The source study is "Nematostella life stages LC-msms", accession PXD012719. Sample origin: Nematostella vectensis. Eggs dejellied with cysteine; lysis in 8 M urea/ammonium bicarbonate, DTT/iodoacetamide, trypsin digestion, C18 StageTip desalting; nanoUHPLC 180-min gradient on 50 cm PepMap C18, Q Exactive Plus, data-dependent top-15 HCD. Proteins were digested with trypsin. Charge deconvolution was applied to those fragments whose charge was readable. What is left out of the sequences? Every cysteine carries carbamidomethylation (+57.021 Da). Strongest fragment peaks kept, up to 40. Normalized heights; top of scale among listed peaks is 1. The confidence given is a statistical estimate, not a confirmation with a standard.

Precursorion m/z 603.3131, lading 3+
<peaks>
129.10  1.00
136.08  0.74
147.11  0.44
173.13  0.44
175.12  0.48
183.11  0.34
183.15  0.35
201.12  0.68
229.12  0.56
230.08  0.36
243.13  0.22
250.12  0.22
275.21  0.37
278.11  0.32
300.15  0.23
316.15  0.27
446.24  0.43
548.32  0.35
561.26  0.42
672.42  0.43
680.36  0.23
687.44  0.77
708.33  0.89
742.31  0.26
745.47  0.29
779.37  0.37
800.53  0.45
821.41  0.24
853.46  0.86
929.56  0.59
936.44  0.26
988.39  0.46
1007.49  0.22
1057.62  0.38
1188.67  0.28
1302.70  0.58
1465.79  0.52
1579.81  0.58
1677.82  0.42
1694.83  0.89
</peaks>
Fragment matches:
ion	m/z
y1+ +K	147.11
y2+ +K	275.21
y6+	687.44
y7+ +L	800.53
y8+ +E	929.56
y9+ +Q	1057.62
y10+ +M	1188.67
y11+ +N	1302.70
y13+ +NY	1579.81
y14+ +D	1694.83
b2+ +ID	229.12
y1-H2O+	129.10
y14-NH3+	1677.82
a2+	201.12
internal DN	230.08
internal EL	243.13
internal NY-CO	250.12
internal NY	278.11
internal ELG	300.15
Imm-Y	136.08
Top hit: IDNYNMQELGELIKK - 99%
Modified residues: none
Error: -0.6 ppm
Explained intensity: 55%
Backbone bonds with an ion: 10 of 14
Observed mass: 1806.917 Da